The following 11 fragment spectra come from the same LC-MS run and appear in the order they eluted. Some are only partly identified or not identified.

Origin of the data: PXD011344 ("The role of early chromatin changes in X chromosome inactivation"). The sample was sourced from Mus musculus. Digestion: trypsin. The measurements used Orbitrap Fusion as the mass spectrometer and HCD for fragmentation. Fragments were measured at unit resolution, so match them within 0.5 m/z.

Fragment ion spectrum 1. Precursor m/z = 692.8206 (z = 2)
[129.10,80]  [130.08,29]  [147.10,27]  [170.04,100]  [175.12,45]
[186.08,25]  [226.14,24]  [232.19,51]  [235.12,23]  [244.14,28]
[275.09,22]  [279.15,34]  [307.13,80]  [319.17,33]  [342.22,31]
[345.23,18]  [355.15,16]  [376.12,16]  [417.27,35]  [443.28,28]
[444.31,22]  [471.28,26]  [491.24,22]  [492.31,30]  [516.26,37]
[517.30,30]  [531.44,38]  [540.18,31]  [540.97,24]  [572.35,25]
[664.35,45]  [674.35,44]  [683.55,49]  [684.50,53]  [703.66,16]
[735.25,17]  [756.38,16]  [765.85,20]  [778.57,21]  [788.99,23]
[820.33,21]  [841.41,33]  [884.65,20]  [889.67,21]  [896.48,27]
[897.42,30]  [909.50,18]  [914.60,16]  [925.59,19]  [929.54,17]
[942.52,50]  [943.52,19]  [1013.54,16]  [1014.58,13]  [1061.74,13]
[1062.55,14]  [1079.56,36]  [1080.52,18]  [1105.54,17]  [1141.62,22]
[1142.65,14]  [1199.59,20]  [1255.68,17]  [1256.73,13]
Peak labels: 175.12 is y1+ | 186.08 is b2+ | 342.22 is b3+ | 443.28 is b4+ | 572.35 is b5-H2O+ | 683.55 is parent-H2O++ | 820.33 is b7+ | 942.52 is y8+ | 943.52 is y8+ iso1 | 1199.59 is y10+
Putative peptide: KGRTM[+15.9949]TETCGER
How sure: possible, 50%
Other contenders: nothing close

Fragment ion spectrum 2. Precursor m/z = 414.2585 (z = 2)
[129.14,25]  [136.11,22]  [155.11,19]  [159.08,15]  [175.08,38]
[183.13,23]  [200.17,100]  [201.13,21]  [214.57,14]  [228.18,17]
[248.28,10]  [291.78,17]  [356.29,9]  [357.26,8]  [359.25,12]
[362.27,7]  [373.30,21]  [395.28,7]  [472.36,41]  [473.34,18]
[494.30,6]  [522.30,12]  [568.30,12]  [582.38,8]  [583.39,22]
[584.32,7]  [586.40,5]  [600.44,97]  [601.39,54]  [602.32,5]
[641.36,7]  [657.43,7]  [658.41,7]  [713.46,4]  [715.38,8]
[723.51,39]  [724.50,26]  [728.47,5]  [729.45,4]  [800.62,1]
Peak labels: 175.08 is y1+ | 200.17 is a2+ | 228.18 is b2+ | 356.29 is b3+ or y3-NH3+ | 373.30 is y3+ | 472.36 is y4+ | 473.34 is y4+ iso1 | 582.38 is y5-H2O+ | 583.39 is y5-NH3+ | 584.32 is y5-NH3+ iso1 | 600.44 is y5+ | 713.46 is y6+
Putative peptide: NIQVVVR
How sure: probable, 85%
Other contenders: nothing close
Modified residues: none
Cleavages seen: 5 of 6
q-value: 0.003
Taxon: Mus musculus

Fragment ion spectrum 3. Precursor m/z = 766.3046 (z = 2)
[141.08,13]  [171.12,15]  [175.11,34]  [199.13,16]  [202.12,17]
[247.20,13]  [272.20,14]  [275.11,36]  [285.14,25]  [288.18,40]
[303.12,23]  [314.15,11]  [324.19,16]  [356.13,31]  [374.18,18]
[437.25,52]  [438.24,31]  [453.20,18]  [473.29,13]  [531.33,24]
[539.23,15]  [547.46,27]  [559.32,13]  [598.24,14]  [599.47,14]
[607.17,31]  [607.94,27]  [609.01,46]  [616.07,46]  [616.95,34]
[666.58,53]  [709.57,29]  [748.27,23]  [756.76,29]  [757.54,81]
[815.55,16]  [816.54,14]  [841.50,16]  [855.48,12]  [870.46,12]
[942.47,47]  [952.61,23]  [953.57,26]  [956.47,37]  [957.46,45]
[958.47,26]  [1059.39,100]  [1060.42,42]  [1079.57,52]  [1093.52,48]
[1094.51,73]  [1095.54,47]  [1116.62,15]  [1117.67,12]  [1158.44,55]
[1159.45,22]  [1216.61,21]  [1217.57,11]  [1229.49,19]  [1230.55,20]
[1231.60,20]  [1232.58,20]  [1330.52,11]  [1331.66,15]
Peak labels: -
Putative peptide: no peptide assigned

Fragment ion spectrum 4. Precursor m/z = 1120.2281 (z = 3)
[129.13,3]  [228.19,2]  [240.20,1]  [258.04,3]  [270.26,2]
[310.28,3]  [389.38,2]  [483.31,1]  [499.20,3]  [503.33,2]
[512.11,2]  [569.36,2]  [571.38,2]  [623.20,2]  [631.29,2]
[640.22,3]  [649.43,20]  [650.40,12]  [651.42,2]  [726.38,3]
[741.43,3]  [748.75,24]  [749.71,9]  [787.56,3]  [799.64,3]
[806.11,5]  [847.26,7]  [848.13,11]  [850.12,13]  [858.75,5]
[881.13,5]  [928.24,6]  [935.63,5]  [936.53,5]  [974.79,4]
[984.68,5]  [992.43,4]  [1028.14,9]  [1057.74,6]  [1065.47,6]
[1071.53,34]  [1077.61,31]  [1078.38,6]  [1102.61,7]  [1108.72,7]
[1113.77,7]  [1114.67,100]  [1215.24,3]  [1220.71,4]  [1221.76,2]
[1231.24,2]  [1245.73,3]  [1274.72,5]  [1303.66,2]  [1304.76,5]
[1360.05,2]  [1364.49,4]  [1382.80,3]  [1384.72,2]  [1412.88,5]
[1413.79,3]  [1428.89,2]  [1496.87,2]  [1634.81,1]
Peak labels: -
Putative peptide: no reliable match

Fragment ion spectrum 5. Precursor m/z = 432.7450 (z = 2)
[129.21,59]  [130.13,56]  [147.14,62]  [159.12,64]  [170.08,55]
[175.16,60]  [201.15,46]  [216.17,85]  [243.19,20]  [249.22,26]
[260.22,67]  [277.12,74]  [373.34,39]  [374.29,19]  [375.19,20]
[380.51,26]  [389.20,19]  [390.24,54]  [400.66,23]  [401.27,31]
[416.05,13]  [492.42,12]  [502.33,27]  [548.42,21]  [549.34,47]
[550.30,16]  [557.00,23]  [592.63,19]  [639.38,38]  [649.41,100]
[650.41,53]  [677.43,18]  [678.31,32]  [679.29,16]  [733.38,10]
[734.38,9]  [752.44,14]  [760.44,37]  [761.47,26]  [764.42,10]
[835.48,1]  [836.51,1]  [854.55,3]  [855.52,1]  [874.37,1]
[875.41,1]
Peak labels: 129.21 is y1-H2O+ | 147.14 is y1+ | 216.17 is b2+ | 243.19 is y2-NH3+ | 260.22 is y2+ | 373.34 is y3+ | 389.20 is y6++ | 502.33 is y4+ | 649.41 is y5+ | 650.41 is y5+ iso1
Putative peptide: SQFEILK
How sure: probable, 90%
Other contenders: SQFELLK - unlikely, 5%
These differ only by I and L, which have the same mass.
Modified residues: none
Cleavages seen: 6 of 6
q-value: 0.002

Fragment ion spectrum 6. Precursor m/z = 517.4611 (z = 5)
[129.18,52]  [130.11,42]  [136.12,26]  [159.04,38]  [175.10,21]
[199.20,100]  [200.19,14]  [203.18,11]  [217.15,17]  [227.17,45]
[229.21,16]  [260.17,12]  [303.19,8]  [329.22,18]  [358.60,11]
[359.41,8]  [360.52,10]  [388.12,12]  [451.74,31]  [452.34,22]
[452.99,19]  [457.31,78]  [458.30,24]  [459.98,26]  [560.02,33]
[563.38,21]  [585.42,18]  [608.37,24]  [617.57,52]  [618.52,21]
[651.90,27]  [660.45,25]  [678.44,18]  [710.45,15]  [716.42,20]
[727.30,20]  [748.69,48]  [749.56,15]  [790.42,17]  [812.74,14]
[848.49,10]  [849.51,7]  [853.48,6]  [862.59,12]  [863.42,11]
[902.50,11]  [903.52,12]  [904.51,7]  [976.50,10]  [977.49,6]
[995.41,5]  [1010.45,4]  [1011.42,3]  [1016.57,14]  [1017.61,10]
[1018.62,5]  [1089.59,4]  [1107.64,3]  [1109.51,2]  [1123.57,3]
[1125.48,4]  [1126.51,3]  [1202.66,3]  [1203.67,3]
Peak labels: -
Putative peptide: unassigned

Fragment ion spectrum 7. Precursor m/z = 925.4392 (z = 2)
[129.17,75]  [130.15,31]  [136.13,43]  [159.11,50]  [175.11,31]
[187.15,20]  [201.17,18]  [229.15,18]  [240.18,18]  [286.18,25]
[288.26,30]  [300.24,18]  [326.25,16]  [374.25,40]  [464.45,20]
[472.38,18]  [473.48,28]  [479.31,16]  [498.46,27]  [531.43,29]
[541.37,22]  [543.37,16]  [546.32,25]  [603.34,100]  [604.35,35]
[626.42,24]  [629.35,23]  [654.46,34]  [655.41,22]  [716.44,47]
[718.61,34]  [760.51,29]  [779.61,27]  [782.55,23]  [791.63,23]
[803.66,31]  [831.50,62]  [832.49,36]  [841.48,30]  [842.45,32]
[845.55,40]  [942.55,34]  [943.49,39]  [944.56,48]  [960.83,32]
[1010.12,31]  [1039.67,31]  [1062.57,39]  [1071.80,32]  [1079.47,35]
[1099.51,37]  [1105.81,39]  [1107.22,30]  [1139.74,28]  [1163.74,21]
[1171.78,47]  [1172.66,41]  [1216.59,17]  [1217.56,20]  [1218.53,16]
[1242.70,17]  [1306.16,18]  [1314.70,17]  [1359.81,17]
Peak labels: -
Putative peptide: no reliable match

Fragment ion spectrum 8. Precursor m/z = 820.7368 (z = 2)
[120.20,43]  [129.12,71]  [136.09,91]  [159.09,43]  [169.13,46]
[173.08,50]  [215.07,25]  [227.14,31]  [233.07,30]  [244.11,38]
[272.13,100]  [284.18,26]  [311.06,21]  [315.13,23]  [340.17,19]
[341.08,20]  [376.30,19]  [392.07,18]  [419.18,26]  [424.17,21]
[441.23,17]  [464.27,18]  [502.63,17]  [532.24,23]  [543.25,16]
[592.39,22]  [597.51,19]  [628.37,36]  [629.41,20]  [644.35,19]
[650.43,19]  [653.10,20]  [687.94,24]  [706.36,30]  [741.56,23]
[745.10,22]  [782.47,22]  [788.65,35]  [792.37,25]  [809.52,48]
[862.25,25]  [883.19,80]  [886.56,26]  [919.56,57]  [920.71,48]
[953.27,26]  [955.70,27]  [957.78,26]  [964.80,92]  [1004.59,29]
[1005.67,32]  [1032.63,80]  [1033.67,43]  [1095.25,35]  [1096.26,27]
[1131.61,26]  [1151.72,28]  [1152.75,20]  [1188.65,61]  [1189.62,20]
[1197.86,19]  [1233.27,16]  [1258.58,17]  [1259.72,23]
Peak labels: -
Putative peptide: none found

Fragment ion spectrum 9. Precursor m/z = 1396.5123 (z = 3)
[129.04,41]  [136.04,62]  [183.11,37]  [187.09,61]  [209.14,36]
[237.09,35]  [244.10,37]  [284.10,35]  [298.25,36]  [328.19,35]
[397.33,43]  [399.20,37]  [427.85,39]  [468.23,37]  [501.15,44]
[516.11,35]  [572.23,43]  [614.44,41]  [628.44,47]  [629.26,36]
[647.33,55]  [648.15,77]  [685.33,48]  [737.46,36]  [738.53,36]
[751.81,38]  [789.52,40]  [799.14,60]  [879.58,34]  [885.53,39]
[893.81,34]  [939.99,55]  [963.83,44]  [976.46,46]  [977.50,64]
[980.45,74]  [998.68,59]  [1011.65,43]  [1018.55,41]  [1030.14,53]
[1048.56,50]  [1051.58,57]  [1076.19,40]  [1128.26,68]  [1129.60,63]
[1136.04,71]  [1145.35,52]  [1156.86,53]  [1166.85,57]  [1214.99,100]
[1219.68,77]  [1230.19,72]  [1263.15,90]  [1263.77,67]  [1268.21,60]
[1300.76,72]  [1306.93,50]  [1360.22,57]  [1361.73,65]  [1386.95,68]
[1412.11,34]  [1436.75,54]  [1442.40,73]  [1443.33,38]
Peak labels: -
Putative peptide: none found

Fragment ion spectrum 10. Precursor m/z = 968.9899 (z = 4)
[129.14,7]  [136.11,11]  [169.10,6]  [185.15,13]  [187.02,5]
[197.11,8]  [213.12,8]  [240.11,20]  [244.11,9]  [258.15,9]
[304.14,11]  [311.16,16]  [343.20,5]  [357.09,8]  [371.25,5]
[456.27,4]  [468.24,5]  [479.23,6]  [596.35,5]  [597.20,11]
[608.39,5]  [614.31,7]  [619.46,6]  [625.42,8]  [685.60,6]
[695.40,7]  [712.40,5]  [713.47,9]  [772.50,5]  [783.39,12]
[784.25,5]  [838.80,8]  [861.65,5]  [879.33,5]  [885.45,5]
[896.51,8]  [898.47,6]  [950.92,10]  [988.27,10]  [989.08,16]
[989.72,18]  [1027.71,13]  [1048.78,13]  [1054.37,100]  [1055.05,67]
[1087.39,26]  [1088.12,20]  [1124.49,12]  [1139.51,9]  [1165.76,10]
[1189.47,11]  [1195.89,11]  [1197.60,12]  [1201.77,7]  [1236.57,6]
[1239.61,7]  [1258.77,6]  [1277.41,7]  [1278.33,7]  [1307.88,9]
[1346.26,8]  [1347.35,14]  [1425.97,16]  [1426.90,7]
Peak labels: 136.11 is Y immonium | 240.11 is b3-H2O+ | 258.15 is b3+ | 304.14 is y2+ | 343.20 is a4+ | 371.25 is b4+ | 468.24 is b5-H2O+ | 596.35 is b6-H2O+ | 597.20 is b6-NH3+ | 614.31 is b6+ | 695.40 is b7-H2O+ | 713.47 is b7+ | 879.33 is y15++ | 885.45 is y7-H2O+ | 950.92 is y24+++ | 989.08 is y25+++ | 1054.37 is y27+++ | 1087.39 is b20++ or y28+++ | 1139.51 is y19++ | 1189.47 is b12-H2O+ | 1195.89 is y20++ | 1236.57 is y10+ | 1277.41 is y21++ | 1425.97 is y24++
Putative peptide: GTVLDQVPVNPSLYLIKYDGFDCVYGLELNKDER
How sure: probable, 90%
Other contenders: nothing close
Modified residues: none
Cleavages seen: 12 of 33
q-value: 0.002
Taxon: Mus musculus

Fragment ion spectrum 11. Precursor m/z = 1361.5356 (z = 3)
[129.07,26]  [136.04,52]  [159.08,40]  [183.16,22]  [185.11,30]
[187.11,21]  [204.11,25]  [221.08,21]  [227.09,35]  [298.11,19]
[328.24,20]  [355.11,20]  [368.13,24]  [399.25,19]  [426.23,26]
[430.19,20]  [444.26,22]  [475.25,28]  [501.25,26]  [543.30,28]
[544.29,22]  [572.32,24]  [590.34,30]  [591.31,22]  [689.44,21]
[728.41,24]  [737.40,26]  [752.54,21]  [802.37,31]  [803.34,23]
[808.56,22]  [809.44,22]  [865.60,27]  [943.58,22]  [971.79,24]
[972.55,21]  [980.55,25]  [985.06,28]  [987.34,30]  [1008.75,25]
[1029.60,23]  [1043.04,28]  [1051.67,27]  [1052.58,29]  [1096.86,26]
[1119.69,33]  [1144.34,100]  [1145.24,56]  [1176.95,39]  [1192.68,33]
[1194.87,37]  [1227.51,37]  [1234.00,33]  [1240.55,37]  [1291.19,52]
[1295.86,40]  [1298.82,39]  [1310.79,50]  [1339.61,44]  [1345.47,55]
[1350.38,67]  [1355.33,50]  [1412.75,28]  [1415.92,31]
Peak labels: -
Putative peptide: not identified